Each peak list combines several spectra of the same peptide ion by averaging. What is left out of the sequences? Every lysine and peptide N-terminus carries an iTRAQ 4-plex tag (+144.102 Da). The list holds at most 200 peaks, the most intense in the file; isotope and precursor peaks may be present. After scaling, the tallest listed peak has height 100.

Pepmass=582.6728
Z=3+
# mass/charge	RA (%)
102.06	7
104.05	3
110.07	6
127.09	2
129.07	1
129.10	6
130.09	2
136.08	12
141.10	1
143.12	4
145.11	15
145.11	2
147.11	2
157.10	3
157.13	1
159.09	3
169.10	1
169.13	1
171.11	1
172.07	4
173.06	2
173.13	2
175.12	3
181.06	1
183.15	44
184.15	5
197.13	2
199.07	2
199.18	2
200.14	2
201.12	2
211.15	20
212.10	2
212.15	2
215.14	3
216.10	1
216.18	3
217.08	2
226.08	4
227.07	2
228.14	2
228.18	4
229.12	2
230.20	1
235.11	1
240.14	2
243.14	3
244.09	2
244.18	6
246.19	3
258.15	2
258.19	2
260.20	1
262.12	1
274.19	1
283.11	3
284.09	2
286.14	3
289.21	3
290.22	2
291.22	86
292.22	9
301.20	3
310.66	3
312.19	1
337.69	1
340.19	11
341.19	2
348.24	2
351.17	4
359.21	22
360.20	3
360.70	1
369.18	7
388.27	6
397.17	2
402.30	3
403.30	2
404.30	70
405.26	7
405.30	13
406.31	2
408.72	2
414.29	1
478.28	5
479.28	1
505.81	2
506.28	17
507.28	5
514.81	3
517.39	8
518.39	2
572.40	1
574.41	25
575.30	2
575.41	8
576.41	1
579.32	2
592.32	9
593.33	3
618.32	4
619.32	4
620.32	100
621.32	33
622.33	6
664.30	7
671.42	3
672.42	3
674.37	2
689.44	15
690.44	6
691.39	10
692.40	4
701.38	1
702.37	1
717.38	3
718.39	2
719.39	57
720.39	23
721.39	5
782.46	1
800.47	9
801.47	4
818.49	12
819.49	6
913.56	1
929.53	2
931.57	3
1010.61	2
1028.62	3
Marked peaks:
  291.22 y(1)+
  404.30 y(2)+
  517.39 y(3)+
  574.41 y(4)+
  244.18 b(1)+
  359.21 b(2)+
  506.28 b(3)+
  620.32 b(4)+
  719.39 b(5)+
  929.53 b(7)+
  274.19 y(1)-NH3+
  671.42 y(5)-NH3+
  800.47 y(6)-NH3+
  913.56 y(7)-NH3+
  1010.61 y(8)-NH3+
  505.81 y(8)-NH3++
  701.38 b(5)-H2O+
  702.37 b(5)-NH3+
  216.18 a(1)+
  478.28 a(3)+
  592.32 a(4)+
  691.39 a(5)+
  143.12 GI-CO internal
  169.13 VP-CO internal
  171.11 GI internal
  172.07 NG internal
  183.15 PI-CO internal
  197.13 VP internal
  211.15 PI internal
  215.14 IE-CO internal
  216.10 EN-CO internal
  226.08 EN-H2O internal
  243.14 IE internal
  244.09 EN internal
  262.12 FN internal
  340.19 PIE internal
  102.06 E immonium
  145.11 whole tag
  184.15 PI-CO internal M+1
  212.15 PI internal M+1
  292.22 y(1)+ M+1
  341.19 PIE internal M+1
  360.20 b(2)+ M+1
  405.30 y(2)+ M+1
  406.31 y(2)+ M+2
  479.28 a(3)+ M+1
  507.28 b(3)+ M+1
  518.39 y(3)+ M+1
  575.41 y(4)+ M+1
  576.41 y(4)+ M+2
  593.33 a(4)+ M+1
  621.32 b(4)+ M+1
  622.33 b(4)+ M+2
  692.40 a(5)+ M+1
  720.39 b(5)+ M+1
  721.39 b(5)+ M+2
  801.47 y(6)-NH3+ M+1
Candidates:
* VDFNVPIENGIIK (very high)
Calculated mass: 1744.9967 Da | Explained intensity: 76% | Backbone bonds with an ion: 10 of 12 | Source protein: Phosphoglycerate kinase (PGK, P27362) | Protein positions: 23-35 | Taxon: Plasmodium falciparum | Residues the ladder does not order: P6-I7, E8-N9

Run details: In terms of species, the sample is from Plasmodium falciparum. Tandem mass spectra were obtained by HCD.